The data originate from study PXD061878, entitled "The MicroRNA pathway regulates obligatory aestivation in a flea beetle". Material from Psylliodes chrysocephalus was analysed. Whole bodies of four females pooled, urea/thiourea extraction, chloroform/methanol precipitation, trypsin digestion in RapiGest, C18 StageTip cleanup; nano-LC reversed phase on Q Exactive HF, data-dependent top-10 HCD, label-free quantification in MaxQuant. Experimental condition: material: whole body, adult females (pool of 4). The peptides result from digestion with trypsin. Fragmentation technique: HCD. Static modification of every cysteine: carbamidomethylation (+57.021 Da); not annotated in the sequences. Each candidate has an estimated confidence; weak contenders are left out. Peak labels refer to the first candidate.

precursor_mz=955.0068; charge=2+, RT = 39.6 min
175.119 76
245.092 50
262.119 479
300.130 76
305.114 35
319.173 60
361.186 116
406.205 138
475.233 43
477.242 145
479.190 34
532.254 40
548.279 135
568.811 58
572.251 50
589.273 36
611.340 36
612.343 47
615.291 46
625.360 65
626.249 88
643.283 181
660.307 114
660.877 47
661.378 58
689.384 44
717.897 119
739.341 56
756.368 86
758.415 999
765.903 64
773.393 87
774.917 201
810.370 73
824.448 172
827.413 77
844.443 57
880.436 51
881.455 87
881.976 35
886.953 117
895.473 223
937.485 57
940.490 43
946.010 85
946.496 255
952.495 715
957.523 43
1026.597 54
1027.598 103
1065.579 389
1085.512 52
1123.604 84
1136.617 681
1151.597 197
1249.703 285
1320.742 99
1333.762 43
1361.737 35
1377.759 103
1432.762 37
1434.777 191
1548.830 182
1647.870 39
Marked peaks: 175.119 -> y1 | 245.092 -> b2-NH3 | 262.119 -> b2 | 300.130 -> int NGGA | 319.173 -> y3 | 361.186 -> b3 | 406.205 -> y4 | 475.233 -> b4 | 477.242 -> y5 | 532.254 -> b5 | 548.279 -> y6 | 568.811 -> y12^2 | 572.251 -> b6-NH3 | 589.273 -> b6 | 625.360 -> y13^2 | 643.283 -> b7-NH3 | 660.307 -> b7 | 660.877 -> y14^2 | 661.378 -> y14^2+i | 689.384 -> y15^2 | 717.897 -> y16^2 | 756.368 -> b8-NH3 | 758.415 -> y8 | 765.903 -> y17-H2O^2 | 773.393 -> b8 | 774.917 -> y17^2 | 827.413 -> b9-NH3 | 844.443 -> b9 | 895.473 -> y9 | 940.490 -> b10-NH3 | 946.010 -> precursor-H2O^2 | 946.496 -> precursor-NH3^2 | 952.495 -> y10 | 957.523 -> b10 | 1065.579 -> y11 | 1123.604 -> a12 | 1136.617 -> y12 | 1151.597 -> b12 | 1249.703 -> y13 | 1320.742 -> y14 | 1361.737 -> b14 | 1377.759 -> y15 | 1432.762 -> b15 | 1434.777 -> y16 | 1548.830 -> y17 | 1647.870 -> b18
Putative IDs: {"FNVNGGAIALGHPLAASGSR": 0.99}
Formula: C83H133N27O25
Share of listed intensity explained: 86%
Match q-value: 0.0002
Protein: Mitochondrial 3-ketoacyl-coa thiolase (PSYICH_LOCUS5255, A0A9P0CQI2)
Residues: 344-363
Organism: Psylliodes chrysocephalus
Observed mass: 1907.999 Da